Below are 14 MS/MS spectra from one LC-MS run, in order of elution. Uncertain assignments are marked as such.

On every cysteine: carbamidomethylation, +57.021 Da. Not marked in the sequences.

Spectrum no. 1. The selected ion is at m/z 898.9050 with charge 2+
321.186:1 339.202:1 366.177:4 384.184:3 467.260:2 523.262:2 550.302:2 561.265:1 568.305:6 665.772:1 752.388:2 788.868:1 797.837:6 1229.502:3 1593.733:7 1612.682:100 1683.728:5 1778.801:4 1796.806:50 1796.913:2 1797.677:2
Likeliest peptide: LAPGQTPSYDEN[+0.9840]GYQR [high]
Modified residues: deamidation on N12
Elemental formula: C77H113N21O29
Precursor mass error: -3.3 ppm
Backbone bonds with an ion: 7 of 15
Protein's organism: Akkermansia muciniphila
Stretches of unproven order: P3-G4, P7-S8, Y9-N12, G13-R16
Fragment ions: 523.26 y4, 1229.50 y10, 665.77 y11²⁺, 1612.68 y14, 1683.73 y15, 339.20 b4, 467.26 b5, 568.31 b6, 752.39 b8, 797.84 y14-H2O²⁺, 321.19 b4-H2O, 550.30 b6-H2O, 1796.81 precursor, 384.18 internal PGQT

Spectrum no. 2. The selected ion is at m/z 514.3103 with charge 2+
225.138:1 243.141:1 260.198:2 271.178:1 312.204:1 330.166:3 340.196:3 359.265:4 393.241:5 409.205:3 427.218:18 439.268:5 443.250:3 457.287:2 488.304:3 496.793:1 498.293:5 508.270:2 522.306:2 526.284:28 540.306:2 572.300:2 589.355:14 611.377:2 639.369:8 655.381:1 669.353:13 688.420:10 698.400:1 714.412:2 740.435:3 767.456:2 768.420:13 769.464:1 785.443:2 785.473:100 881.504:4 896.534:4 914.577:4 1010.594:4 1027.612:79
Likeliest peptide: GGKPVTEVIK [very high]
Modified residues: none
Elemental formula: C46H82N12O14
Precursor mass error: -1.3 ppm
Backbone bonds with an ion: 8 of 9
Protein's organism: Akkermansia muciniphila
Stretches of unproven order: none
Fragment ions: 260.20 y2, 359.27 y3, 488.30 y4, 589.36 y5, 688.42 y6, 785.47 y7, 393.24 y7²⁺, 457.29 y8²⁺, 243.14 b3, 340.20 b4, 439.27 b5, 540.31 b6, 669.35 b7, 768.42 b8, 881.50 b9, 767.46 y7-H2O, 896.53 y8-NH3, 225.14 b3-H2O, 522.31 b6-H2O, 312.20 a4, 1027.61 precursor, 330.17 internal VTE, 427.22 internal PVTE, 443.25 internal TEVI, 526.28 internal PVTEV, 639.37 internal PVTEVI

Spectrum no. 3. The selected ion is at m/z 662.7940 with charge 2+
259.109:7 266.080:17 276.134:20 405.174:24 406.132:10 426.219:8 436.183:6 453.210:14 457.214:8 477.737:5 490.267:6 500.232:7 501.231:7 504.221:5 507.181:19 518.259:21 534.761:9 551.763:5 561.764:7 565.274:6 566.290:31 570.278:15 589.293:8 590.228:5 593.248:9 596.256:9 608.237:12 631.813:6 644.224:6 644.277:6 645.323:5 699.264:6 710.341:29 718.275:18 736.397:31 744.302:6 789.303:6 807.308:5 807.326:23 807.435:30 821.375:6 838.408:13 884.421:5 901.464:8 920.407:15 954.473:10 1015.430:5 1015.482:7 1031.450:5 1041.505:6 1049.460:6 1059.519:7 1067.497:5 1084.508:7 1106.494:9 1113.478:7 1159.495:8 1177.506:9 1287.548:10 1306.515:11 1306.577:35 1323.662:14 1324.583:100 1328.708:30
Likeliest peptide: FQELAQTTGT[-18.0106]SC [low]; or FQELAQTT[-18.0106]GTSC [very low]; or FQELAQT[-18.0106]TGTSC [very low]
The doubt is over which residue is modified.
Protein's organism: Akkermansia muciniphila
Fragment ions under the best match: 266.08 y2, 406.13 y4, 507.18 y5, 608.24 y6, 807.33 y8, 920.41 y9, 1049.46 y10, 1177.51 y11, 276.13 b2, 405.17 b3, 518.26 b4, 589.29 b5, 1059.52 b10, 590.23 y6-H2O, 718.28 y7-H2O, 789.30 y8-H2O, 1031.45 y10-H2O, 1159.50 y11-H2O, 259.11 b2-NH3, 501.23 b4-NH3, 1041.51 b10-H2O, 490.27 a4, 1324.58 precursor

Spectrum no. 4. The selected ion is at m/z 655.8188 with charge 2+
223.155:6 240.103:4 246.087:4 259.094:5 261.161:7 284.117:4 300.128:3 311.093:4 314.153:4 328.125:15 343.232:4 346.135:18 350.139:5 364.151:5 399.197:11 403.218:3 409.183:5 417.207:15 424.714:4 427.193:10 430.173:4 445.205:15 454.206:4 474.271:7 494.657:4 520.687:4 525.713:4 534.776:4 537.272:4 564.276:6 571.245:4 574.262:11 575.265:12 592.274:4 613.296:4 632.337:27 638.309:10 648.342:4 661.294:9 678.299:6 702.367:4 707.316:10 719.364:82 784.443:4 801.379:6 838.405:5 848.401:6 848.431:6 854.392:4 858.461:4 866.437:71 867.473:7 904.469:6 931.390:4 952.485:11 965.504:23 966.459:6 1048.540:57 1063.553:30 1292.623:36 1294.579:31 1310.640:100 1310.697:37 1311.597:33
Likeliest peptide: SGGGSVFSGTLEGR [high]
Modified residues: none
Elemental formula: C54H87N17O21
Precursor mass error: -2.4 ppm
Backbone bonds with an ion: 5 of 13
Protein's organism: Akkermansia muciniphila
Stretches of unproven order: S1-S5, G9-T10, L11-R14
Fragment ions: 474.27 y4, 632.34 y6, 719.36 y7, 866.44 y8, 965.50 y9, 346.14 b5, 445.21 b6, 592.27 b7, 848.43 y8-H2O, 424.71 y8-H2O²⁺, 328.13 b5-H2O, 427.19 b6-H2O, 574.26 b7-H2O, 661.29 b8-H2O, 417.21 a6, 564.28 a7, 1310.64 precursor

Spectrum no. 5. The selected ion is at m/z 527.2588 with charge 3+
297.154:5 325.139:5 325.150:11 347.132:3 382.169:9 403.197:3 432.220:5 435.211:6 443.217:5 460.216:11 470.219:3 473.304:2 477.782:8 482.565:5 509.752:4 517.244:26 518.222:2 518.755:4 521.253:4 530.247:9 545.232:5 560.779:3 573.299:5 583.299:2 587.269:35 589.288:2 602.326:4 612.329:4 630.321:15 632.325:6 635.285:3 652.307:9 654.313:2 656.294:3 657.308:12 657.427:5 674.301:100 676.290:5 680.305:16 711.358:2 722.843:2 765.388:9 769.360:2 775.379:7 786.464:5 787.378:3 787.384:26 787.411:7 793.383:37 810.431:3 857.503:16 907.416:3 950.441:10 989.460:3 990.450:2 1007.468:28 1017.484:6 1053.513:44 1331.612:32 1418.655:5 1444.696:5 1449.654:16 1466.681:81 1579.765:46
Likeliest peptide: IYS[-18.0106]GGLGYLSGSHMR [high]
Modified residues: dehydration on S3
Elemental formula: C70H106N20O20S
Precursor mass error: -4.3 ppm
Backbone bonds with an ion: 11 of 14
Protein's organism: Akkermansia muciniphila
Stretches of unproven order: S3-G4, H13-R15
Fragment ions: 443.22 y3, 530.25 y4, 587.27 y5, 674.30 y6, 787.38 y7, 950.44 y8, 1007.47 y9, 560.78 y10²⁺, 589.29 y11²⁺, 652.31 y13²⁺, 435.21 y13³⁺, 1466.68 y14, 403.20 b4, 460.22 b5, 573.30 b6, 630.32 b7, 793.38 b8, 656.29 y6-H2O, 989.46 y9-H2O, 990.45 y9-NH3, 1449.65 y14-NH3, 775.38 b8-H2O, 432.22 a5, 602.33 a7, 765.39 a8, 521.25 precursor-H2O³⁺, 1579.77 precursor, 297.15 internal S[-18.0106]GGL, 347.13 internal YS[-18.0106]GG

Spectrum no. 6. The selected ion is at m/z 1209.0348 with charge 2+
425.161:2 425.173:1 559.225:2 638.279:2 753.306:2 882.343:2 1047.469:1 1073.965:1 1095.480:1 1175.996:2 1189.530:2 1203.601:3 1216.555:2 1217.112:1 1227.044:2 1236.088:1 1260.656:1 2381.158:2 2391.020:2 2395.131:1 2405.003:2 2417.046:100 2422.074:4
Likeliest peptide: QGSTADGHINNPELTEDNVTSW[+31.9898] [low]
Fragment ions: 425.16 y3, 638.28 y5, 753.31 y6, 882.34 y7, 1095.48 b11, 1047.47 b20²⁺, 2417.05 precursor

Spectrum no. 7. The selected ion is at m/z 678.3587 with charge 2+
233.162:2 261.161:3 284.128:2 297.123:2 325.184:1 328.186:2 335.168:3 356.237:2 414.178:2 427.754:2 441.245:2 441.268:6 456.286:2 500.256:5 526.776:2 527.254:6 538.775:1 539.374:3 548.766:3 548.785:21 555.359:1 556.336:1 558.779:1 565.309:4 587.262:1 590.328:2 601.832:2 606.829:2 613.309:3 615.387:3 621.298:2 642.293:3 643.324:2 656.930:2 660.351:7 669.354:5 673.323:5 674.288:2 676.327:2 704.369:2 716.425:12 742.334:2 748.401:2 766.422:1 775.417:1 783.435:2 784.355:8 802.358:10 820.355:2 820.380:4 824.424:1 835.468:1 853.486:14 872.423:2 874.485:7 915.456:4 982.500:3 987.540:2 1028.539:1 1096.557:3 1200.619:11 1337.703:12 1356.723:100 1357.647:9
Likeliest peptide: VLDLLEQST[-18.0106]EAR [very low]; or VLDLLEQS[-18.0106]TEAR [very low]; or VLDLLEQSTE[-18.0106]AR [very low]
The doubt is over which residue is modified.
Fragment ions under the best match: 673.32 y6, 802.36 y7, 915.46 y8, 1028.54 y9, 328.19 b3, 441.27 b4, 527.25 y5-H2O, 784.36 y7-H2O, 669.35 precursor-H2O²⁺

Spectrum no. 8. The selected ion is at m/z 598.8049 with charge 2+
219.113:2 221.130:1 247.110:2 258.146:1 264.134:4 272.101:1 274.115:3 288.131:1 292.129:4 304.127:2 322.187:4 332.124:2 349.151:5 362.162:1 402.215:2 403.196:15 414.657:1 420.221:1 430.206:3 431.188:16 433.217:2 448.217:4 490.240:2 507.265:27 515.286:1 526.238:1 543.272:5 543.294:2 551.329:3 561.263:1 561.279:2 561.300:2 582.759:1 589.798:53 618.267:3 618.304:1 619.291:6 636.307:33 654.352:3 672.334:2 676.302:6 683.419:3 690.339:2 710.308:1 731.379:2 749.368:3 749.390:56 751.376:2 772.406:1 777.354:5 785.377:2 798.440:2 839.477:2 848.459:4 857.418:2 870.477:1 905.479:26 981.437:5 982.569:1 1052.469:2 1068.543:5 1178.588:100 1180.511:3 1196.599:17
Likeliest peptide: QYGVLEGQFR [very high]
Modified residues: none
Elemental formula: C54H81N15O16
Precursor mass error: -2.8 ppm
Backbone bonds with an ion: 7 of 9
Protein's organism: Akkermansia muciniphila
Stretches of unproven order: G7-Q8, F9-R10
Fragment ions: 322.19 y2, 507.27 y4, 636.31 y5, 749.39 y6, 848.46 y7, 905.48 y8, 1068.54 y9, 292.13 b2, 349.15 b3, 448.22 b4, 561.30 b5, 690.34 b6, 433.22 y3-NH3, 490.24 y4-NH3, 731.38 y6-H2O, 274.12 b2-H2O, 332.12 b3-NH3, 430.21 b4-H2O, 431.19 b4-NH3, 543.29 b5-H2O, 672.33 b6-H2O, 857.42 b8-H2O, 264.13 a2, 420.22 a4, 589.80 precursor-H2O²⁺, 1196.60 precursor

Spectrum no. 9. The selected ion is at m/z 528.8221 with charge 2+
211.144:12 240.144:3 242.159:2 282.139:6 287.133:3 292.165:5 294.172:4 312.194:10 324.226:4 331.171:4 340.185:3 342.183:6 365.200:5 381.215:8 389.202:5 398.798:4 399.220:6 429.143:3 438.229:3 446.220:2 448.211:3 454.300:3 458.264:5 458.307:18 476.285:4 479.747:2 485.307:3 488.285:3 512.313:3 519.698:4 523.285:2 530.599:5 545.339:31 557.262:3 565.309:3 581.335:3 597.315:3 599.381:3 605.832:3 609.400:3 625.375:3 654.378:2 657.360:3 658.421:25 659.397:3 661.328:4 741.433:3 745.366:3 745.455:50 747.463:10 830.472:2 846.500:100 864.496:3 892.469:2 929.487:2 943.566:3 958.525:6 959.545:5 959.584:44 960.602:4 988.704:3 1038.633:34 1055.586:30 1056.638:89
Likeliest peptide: PLTSLSGILR [very high]
Modified residues: none
Elemental formula: C47H85N13O14
Precursor mass error: -4.0 ppm
Backbone bonds with an ion: 6 of 9
Protein's organism: Akkermansia muciniphila
Stretches of unproven order: G7-R10
Fragment ions: 458.31 y4, 545.34 y5, 658.42 y6, 745.46 y7, 846.50 y8, 959.58 y9, 211.14 b2, 312.19 b3, 399.22 b4, 512.31 b5, 381.22 b4-H2O, 581.34 b6-H2O, 1056.64 precursor, 389.20 internal TSLS

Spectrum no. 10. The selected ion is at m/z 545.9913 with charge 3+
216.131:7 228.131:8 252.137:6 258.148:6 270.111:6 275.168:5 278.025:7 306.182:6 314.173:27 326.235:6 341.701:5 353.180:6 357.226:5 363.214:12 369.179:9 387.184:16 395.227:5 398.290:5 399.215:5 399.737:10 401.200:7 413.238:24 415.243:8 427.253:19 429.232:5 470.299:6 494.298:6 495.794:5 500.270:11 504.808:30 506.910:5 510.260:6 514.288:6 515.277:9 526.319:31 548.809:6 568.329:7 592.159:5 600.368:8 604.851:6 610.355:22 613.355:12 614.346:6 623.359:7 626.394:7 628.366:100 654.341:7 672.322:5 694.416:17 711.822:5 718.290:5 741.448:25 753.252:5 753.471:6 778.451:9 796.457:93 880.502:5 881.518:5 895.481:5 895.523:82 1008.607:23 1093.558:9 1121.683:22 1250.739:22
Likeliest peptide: KLVEGTPAVILEAVS[-18.0106]K [moderate]; or KLVEGTPAVILE[-18.0106]AVSK [very low]
The doubt is over which residue is modified.
Protein's organism: Akkermansia muciniphila
Fragment ions under the best match: 216.13 y2, 515.28 y5, 258.15 y5²⁺, 741.45 y7, 470.30 b4, 628.37 b6, 363.21 b7²⁺, 796.46 b8, 895.52 b9, 1008.61 b10, 504.81 b10²⁺, 1121.68 b11, 1250.74 b12, 610.36 b6-H2O, 778.45 b8-H2O, 495.79 b10-H2O²⁺, 600.37 a6, 314.17 internal LEA, 369.18 internal EAVS[-18.0106], 387.18 internal VEGT, 413.24 internal LEAV, 427.25 internal ILEA

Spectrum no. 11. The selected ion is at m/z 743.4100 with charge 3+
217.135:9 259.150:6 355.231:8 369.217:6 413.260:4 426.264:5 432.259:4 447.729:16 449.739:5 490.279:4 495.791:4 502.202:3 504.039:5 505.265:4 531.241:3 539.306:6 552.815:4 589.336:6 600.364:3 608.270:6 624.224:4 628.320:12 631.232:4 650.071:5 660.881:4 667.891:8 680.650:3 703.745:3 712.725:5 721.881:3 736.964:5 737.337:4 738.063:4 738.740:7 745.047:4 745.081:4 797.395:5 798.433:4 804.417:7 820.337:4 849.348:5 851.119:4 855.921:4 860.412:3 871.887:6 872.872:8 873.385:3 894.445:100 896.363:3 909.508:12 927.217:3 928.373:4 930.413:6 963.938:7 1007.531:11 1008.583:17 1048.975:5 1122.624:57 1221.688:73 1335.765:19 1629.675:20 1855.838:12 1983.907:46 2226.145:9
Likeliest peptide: QLRPLTAEVNVLPPVVHGSAM [high]
Modified residues: none
Elemental formula: C99H166N28O28S
Precursor mass error: -2.9 ppm
Backbone bonds with an ion: 7 of 20
Protein's organism: Akkermansia muciniphila
Stretches of unproven order: Q1-E8, P14-V16, H17-M21
Fragment ions: 502.20 y5, 797.40 y8, 894.45 y9, 447.73 y9²⁺, 1007.53 y10, 909.51 b8, 1008.58 b9, 1122.62 b10, 1221.69 b11, 667.89 b12²⁺, 495.79 b9-H2O²⁺, 552.82 b10-H2O²⁺, 490.28 internal PVVHG

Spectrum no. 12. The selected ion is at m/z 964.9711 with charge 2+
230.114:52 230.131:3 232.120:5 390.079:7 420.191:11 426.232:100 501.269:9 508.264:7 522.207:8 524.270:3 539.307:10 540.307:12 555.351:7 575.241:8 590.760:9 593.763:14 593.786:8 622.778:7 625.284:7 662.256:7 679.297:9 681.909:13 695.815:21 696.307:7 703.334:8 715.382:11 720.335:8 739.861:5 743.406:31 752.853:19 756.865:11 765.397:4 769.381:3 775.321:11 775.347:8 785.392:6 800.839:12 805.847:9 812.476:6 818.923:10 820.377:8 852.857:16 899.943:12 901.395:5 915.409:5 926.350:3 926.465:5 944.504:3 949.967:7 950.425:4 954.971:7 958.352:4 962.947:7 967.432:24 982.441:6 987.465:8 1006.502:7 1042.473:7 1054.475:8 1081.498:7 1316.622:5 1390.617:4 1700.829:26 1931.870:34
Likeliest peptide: LDLYSHDAAAEGFIPVPN [low]
Fragment ions: 230.11 y2, 426.23 y4, 743.41 y7, 1700.83 y16, 915.41 b8, 593.76 b11²⁺, 1390.62 b13, 695.82 b13²⁺, 926.47 y9-NH3

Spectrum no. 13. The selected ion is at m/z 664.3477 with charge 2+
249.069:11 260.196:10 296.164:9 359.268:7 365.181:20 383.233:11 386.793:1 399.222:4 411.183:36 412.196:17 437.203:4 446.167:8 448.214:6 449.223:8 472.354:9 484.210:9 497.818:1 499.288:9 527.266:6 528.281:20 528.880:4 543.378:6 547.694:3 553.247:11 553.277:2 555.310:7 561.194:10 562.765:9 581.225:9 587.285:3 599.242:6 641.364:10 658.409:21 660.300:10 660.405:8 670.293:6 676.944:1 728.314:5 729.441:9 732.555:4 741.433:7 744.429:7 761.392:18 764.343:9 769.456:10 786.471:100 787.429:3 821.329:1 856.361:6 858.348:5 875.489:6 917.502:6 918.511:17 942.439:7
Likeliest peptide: [-18.0106]-ELADMGADAIVIK [moderate]
Fragment ions: 260.20 y2, 359.27 y3, 472.35 y4, 543.38 y5, 658.41 y6, 729.44 y7, 786.47 y8, 917.50 y9, 296.16 b3, 411.18 b4, 599.24 b6, 670.29 b7, 856.36 b9, 769.46 y8-NH3, 399.22 internal DAIV

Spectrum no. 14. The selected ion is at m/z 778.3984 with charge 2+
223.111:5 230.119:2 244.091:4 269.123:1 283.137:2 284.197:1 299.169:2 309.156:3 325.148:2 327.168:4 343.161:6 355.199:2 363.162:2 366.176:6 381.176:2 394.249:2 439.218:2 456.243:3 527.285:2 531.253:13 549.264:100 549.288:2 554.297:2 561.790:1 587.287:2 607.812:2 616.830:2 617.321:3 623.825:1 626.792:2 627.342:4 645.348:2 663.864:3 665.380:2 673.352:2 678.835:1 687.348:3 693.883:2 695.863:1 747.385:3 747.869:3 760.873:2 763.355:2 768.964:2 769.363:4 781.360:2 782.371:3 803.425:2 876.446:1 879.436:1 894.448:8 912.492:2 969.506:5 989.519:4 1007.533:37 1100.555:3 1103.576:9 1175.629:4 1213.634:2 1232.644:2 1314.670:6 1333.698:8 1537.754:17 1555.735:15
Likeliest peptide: ENVIMGHLIPAGTGF [very high]
Modified residues: none
Elemental formula: C70H110N18O20S
Precursor mass error: -2.7 ppm
Backbone bonds with an ion: 12 of 14
Protein's organism: Akkermansia muciniphila
Stretches of unproven order: E1-N2, P10-A11
Fragment ions: 223.11 y2, 381.18 y4, 549.26 y6, 912.49 y9, 969.51 y10, 1100.56 y11, 1213.63 y12, 244.09 b2, 343.16 b3, 456.24 b4, 587.29 b5, 781.36 b7, 894.45 b8, 1007.53 b9, 1175.63 b11, 1232.64 b12, 616.83 b12²⁺, 1333.70 b13, 695.86 b14²⁺, 363.16 y4-H2O, 531.25 y6-H2O, 325.15 b3-H2O, 439.22 b4-NH3, 763.36 b7-H2O, 876.45 b8-H2O, 989.52 b9-H2O, 607.81 b12-H2O²⁺, 687.35 b14-NH3²⁺, 327.17 internal PAGT

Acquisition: Sample organism: Akkermansia muciniphila ATCC BAA-835. Recorded for this sample: strain: ATCC BAA-835; treatment: monoculture; medium: BHI base medium; material: cell pellet; time: 24 h. The digesting enzyme was trypsin. The experiment used timsTOF Pro as its mass spectrometer.